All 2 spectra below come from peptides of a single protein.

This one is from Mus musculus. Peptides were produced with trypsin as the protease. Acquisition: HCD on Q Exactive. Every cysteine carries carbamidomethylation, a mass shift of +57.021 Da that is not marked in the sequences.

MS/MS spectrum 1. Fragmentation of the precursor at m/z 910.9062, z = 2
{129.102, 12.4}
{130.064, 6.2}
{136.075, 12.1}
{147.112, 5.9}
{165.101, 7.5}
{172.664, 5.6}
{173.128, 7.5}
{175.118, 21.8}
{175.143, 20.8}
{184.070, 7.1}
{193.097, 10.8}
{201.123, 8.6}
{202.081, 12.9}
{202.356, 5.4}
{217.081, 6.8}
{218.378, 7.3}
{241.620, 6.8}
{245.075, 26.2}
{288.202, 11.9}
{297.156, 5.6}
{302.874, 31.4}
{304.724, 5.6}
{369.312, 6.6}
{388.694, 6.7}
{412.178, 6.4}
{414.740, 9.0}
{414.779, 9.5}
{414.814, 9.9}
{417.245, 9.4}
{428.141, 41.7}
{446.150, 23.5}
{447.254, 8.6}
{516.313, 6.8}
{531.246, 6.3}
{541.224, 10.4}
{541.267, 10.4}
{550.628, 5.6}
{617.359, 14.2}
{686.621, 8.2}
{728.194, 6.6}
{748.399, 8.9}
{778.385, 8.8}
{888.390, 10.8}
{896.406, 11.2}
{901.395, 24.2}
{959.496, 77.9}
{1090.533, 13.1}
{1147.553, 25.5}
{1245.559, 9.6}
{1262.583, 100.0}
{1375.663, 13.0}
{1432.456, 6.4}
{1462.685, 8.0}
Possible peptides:
1) DENSIN(deam)GMPNMTVELR: confident, 99%
Fragment matches:
173.128 → internal SI-CO
175.118 → y1
184.070 → internal NS-H2O
201.123 → internal SI
202.081 → internal NS
217.081 → a2
245.075 → b2
288.202 → y2
417.245 → y3
428.141 → b4-H2O
446.150 → b4
516.313 → y4
541.224 → b5-H2O
617.359 → y5
748.399 → y6
959.496 → y8
1090.533 → y9
1147.553 → y10
1245.559 → y11-NH3
1262.583 → y11
1375.663 → y12
1462.685 → y13

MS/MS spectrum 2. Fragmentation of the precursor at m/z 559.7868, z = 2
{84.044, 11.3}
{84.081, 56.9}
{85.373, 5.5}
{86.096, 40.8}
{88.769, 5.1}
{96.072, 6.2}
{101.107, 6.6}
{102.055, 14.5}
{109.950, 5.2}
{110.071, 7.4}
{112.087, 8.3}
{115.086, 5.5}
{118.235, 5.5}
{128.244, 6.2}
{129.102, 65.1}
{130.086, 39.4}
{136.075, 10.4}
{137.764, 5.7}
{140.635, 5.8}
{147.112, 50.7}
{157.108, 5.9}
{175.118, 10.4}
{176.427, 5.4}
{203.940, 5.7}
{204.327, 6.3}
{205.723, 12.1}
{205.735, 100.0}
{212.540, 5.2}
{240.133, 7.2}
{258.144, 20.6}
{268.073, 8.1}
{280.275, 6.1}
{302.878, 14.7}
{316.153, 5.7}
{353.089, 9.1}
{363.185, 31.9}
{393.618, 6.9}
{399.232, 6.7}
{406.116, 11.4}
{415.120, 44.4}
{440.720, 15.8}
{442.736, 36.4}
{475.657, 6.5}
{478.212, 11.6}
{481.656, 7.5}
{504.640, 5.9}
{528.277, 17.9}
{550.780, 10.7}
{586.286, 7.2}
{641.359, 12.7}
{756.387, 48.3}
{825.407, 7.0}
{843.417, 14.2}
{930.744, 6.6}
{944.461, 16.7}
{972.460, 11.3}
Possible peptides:
1) RLEELN(deam)SEK: confident, 99%
Fragment matches:
84.044 → imm(E-H2O)
84.081 → imm(K-NH3)
86.096 → imm(L/I)
101.107 → imm(K)
102.055 → imm(E)
112.087 → imm(R-NH3)
129.102 → y1-H2O
130.086 → y1-NH3
147.112 → y1
258.144 → y2-H2O
363.185 → y3
399.232 → b3
478.212 → y4
528.277 → b4
550.780 → p-H2O^2
641.359 → b5
756.387 → b6
825.407 → b7-H2O
843.417 → b7
944.461 → y8-H2O
972.460 → b8

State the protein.
Glycogen debranching enzyme (Agl, F8VPN4).